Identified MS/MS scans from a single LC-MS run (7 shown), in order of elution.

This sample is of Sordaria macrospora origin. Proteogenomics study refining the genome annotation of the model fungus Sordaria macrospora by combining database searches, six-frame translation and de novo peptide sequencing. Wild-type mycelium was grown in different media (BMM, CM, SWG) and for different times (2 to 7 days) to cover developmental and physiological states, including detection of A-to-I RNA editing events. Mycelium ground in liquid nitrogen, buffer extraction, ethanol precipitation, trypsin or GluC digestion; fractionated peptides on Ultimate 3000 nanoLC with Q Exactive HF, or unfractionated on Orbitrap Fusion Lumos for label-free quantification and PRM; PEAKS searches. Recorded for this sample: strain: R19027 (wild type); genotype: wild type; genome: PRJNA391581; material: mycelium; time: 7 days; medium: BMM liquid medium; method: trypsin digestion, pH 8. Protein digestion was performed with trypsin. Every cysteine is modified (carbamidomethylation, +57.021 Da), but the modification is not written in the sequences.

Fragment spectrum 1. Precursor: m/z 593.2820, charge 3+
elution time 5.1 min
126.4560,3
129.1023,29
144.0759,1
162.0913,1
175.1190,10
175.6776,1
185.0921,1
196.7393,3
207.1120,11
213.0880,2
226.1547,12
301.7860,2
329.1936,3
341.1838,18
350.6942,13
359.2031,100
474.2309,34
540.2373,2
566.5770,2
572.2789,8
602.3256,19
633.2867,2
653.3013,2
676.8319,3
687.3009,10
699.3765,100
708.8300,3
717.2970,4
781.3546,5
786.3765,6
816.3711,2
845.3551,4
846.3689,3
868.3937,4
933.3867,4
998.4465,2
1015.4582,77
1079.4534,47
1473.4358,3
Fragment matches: 175.1190: y1 +R | 359.2031: y3 +PS | 474.2309: y4 +D | 602.3256: y5 +K | 699.3765: y6 +P | 1079.4534: b9 | 540.2373: b9²⁺ | 341.1838: y6-H2O²⁺ | 1015.4582: b9-CH4SO | 207.1120: a2 | 185.0921: internal PS | 213.0880: internal PD | 226.1547: internal PK
Proposed peptide: FSQSNRM(+15.99)PDPKDPSR
How sure: probable, 90%
Alternatives: none found
Elemental formula: C73H116N24O26S
Bonds covered: 5 of 14
Probably co-isolated: NGEKEGTEM(+15.99)VDNEGPR/3 at m/z 593.26, with 329.1936: y3 | 572.2789: y5 | 687.3009: y6 | 786.3765: y7

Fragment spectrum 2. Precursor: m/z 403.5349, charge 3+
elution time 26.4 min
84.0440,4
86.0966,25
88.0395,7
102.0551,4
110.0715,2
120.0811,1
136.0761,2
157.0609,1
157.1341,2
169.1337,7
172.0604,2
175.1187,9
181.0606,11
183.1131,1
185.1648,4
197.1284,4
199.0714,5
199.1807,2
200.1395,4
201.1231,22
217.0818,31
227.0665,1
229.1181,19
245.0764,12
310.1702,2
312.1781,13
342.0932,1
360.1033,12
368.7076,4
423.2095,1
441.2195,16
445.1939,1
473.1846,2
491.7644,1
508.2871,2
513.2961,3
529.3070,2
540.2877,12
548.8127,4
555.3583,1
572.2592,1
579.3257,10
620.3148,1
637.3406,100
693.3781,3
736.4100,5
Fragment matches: 175.1187: y1 +R | 312.1781: y2 +H | 441.2195: y3 +E | 540.2877: y4 +V | 637.3406: y5 +P | 736.4100: y6 +V | 368.7076: y6²⁺ | 245.0764: b2 +DE | 360.1033: b3 +D | 473.1846: b4 +I | 572.2592: b5 +V | 423.2095: y3-H2O | 620.3148: y5-NH3 | 310.1702: y5-H2O²⁺ | 227.0665: b2-H2O | 342.0932: b3-H2O | 88.0395: a1 | 217.0818: a2 | 445.1939: a4 | 169.1337: internal VP-CO | 197.1284: internal VP | 201.1231: internal DI-CO | 229.1181: internal DI | 84.0440: imm(E-H2O) | 86.0966: imm(L/I) | 102.0551: imm(E) | 110.0715: imm(H)
Proposed peptide: DEDIVPVEHR
How sure: confident, 99%
Alternatives: none found
Elemental formula: C51H81N15O19
Bonds covered: 8 of 9
Protein's organism: Sordaria macrospora

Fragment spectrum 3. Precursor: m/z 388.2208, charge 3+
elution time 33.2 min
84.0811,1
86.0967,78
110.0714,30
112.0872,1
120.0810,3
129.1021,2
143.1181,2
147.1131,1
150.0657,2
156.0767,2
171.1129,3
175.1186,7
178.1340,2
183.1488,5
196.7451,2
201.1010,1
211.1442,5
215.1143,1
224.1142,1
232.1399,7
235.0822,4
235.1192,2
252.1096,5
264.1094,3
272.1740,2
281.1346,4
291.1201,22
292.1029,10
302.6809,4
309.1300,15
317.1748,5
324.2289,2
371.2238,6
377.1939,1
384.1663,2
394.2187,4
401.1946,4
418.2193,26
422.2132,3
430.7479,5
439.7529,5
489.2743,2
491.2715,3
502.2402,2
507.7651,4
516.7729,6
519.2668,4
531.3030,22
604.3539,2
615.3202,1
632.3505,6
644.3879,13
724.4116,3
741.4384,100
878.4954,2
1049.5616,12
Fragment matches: 175.1186: y1 +R | 232.1399: y2 +G | 418.2193: y3 +W | 531.3030: y4 +I | 644.3879: y5 +L | 741.4384: y6 +P | 371.2238: y6²⁺ | 878.4954: y7 +H | 439.7529: y7²⁺ | 1049.5616: y9 +GN | 171.1129: b2 +LG | 422.2132: b4 +NH | 519.2668: b5 +P | 632.3505: b6 +L | 215.1143: y2-NH3 | 401.1946: y3-NH3 | 201.1010: y3-NH3²⁺ | 724.4116: y6-NH3 | 516.7729: y9-NH3²⁺ | 502.2402: b5-NH3 | 615.3202: b6-NH3 | 143.1181: a2 | 394.2187: a4 | 491.2715: a5 | 604.3539: a6 | 183.1488: internal PL-CO | 211.1442: internal PL | 224.1142: internal NH-CO | 235.1192: internal HP | 252.1096: internal NH | 309.1300: internal GNH | 324.2289: internal PLI | 86.0967: imm(L/I) | 110.0714: imm(H) | 112.0872: imm(R-NH3)
Proposed peptide: LGNHPLIWGR
How sure: confident, 99%
Alternatives: none found
Elemental formula: C54H83N17O12
Bonds covered: 9 of 9
Protein's organism: Sordaria macrospora

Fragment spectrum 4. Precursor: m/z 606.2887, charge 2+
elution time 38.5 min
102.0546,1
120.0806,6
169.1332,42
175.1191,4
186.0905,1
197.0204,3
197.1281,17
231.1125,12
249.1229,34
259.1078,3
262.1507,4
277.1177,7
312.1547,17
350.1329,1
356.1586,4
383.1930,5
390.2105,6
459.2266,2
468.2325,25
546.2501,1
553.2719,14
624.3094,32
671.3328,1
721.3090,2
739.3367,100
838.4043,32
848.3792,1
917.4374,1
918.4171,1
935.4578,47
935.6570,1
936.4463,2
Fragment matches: 175.1191: y1 +R | 262.1507: y2 +S | 390.2105: y3 +Q | 553.2719: y4 +Y | 624.3094: y5 +A | 739.3367: y6 +D | 838.4043: y7 +V | 935.4578: y8 +P | 468.2325: y8²⁺ | 277.1177: b2 +EF | 459.2266: y8-H2O²⁺ | 259.1078: b2-H2O | 356.1586: b3-H2O | 102.0546: a1 | 249.1229: a2 | 169.1332: internal PV-CO | 197.1281: internal PV | 312.1547: internal PVD | 350.1329: internal DAY | 383.1930: internal PVDA | 120.0806: imm(F)
Proposed peptide: EFPVDAYQSR
How sure: confident, 99%
Alternatives: none found
Elemental formula: C54H78N14O18
Bonds covered: 8 of 9
Protein's organism: Sordaria macrospora

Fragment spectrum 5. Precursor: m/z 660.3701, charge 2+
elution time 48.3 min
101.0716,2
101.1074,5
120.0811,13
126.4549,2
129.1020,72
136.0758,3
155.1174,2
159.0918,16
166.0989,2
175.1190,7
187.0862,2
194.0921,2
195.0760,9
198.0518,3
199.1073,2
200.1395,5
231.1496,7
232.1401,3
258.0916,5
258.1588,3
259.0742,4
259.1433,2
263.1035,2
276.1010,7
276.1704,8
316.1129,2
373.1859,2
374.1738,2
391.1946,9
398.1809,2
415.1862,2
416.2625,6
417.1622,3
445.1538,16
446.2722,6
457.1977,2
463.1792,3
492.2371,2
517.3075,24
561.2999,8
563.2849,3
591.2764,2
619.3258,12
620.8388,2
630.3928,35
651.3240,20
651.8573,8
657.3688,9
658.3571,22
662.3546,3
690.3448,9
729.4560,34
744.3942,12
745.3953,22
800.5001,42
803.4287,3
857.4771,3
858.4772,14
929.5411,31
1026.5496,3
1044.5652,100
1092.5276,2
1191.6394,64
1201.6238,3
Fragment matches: 175.1190: y1 +R | 232.1401: y2 +G | 416.2625: y4 +AL | 517.3075: y5 +T | 630.3928: y6 +I | 729.4560: y7 +V | 800.5001: y8 +A | 929.5411: y9 +E | 1044.5652: y10 +D | 1191.6394: y11 +F | 276.1704: b2 +KF | 391.1946: b3 +D | 591.2764: b5 +EA | 690.3448: b6 +V | 803.4287: b7 +I | 1026.5496: y10-H2O | 258.1588: b2-H2O | 259.1433: b2-NH3 | 373.1859: b3-H2O | 374.1738: b3-NH3 | 101.1074: a1 | 563.2849: a5 | 662.3546: a6 | 651.8573: precursor-NH3²⁺ | 263.1035: internal FD | 316.1129: internal DEA | 463.1792: internal FDEA | 120.0811: imm(F)
Proposed peptide: KFDEAVITALGR
How sure: confident, 99%
Alternatives: none found
Elemental formula: C59H98N16O18
Bonds covered: 10 of 11
Protein's organism: Sordaria macrospora
Probably co-isolated: QM(+15.99)WLSPNGTIR/2 at m/z 659.83, with 276.1010: b2 | 446.2722: y4 | 657.3688: y6 | 744.3942: y7 | 857.4771: y8

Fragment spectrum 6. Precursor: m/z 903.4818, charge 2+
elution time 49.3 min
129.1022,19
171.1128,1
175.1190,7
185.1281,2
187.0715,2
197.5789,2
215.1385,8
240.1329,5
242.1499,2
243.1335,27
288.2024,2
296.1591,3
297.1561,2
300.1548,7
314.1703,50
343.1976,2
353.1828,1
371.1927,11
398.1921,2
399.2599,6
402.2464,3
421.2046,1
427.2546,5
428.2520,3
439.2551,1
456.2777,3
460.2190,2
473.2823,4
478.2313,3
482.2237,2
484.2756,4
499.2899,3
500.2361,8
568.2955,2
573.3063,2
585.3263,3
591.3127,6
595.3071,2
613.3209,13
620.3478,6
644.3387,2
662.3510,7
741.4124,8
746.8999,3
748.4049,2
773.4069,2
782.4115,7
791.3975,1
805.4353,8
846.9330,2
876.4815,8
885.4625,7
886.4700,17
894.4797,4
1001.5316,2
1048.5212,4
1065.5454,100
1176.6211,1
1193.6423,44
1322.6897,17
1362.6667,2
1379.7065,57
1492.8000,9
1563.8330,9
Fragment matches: 175.1190: y1 +R | 288.2024: y2 +L | 402.2464: y3 +N | 473.2823: y4 +A | 620.3478: y5 +F | 748.4049: y6 +Q | 805.4353: y7 +G | 1065.5454: y9 +YP | 1193.6423: y10 +K | 1322.6897: y11 +E | 1379.7065: y12 +G | 1492.8000: y13 +L | 746.8999: y13²⁺ | 1563.8330: y14 +A | 782.4115: y14²⁺ | 846.9330: y15²⁺ +E | 243.1335: b2 +LE | 314.1703: b3 +A | 427.2546: b4 +L | 484.2756: b5 +G | 613.3209: b6 +E | 741.4124: b7 +K | 1001.5316: b9 +YP | 885.4625: y8-NH3 | 1048.5212: y9-NH3 | 1176.6211: y10-NH3 | 1362.6667: y12-NH3 | 773.4069: y14-H2O²⁺ | 296.1591: b3-H2O | 595.3071: b6-H2O | 886.4700: b8-H2O | 215.1385: a2 | 399.2599: a4 | 456.2777: a5 | 585.3263: a6 | 894.4797: precursor-H2O²⁺ | 171.1128: internal LG | 185.1281: internal AL | 187.0715: internal GE | 242.1499: internal ALG | 300.1548: internal LGE | 371.1927: internal EALG | 421.2046: internal EKY | 428.2520: internal LGEK | 478.2313: internal GEKY
Proposed peptide: LEALGEKYPGQFANLR
How sure: confident, 99%
Alternatives: none found
Elemental formula: C82H128N22O24
Bonds covered: 14 of 15
Protein's organism: Sordaria macrospora

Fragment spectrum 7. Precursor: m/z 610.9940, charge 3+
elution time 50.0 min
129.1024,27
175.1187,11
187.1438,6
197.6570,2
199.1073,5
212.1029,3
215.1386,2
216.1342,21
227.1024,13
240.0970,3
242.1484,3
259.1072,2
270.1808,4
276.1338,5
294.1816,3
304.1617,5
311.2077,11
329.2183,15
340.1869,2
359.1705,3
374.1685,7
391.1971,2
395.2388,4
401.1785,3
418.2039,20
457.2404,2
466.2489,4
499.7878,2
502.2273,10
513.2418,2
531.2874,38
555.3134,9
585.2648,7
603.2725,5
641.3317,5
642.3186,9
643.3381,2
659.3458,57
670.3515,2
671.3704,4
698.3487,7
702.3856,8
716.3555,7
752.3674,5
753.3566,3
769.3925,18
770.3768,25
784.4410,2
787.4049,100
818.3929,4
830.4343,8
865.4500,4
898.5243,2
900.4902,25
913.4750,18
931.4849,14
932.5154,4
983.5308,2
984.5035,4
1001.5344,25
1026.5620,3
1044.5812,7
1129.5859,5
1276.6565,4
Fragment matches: 175.1187: y1 +R | 304.1617: y2 +E | 418.2039: y3 +N | 531.2874: y4 +L | 659.3458: y5 +Q | 787.4049: y6 +Q | 900.4902: y7 +L | 1001.5344: y8 +T | 1129.5859: y9 +Q | 1276.6565: y10 +F | 216.1342: b2 +SK | 329.2183: b3 +L | 555.3134: b5 +PE | 702.3856: b6 +F | 830.4343: b7 +Q | 931.4849: b8 +T | 466.2489: b8²⁺ | 1044.5812: b9 +L | 401.1785: y3-NH3 | 641.3317: y5-H2O | 642.3186: y5-NH3 | 769.3925: y6-H2O | 770.3768: y6-NH3 | 983.5308: y8-H2O | 984.5035: y8-NH3 | 199.1073: b2-NH3 | 311.2077: b3-H2O | 913.4750: b8-H2O | 457.2404: b8-H2O²⁺ | 1026.5620: b9-H2O | 187.1438: internal TL-CO | 215.1386: internal TL | 227.1024: internal PE | 242.1484: internal LQ | 276.1338: internal FQ | 340.1869: internal LPE | 374.1685: internal PEF | 502.2273: internal PEFQ | 603.2725: internal PEFQT | 716.3555: internal PEFQTL
Proposed peptide: SKLPEFQTLQQLNER
How sure: confident, 99%
Alternatives: none found
Elemental formula: C80H131N23O26
Bonds covered: 12 of 14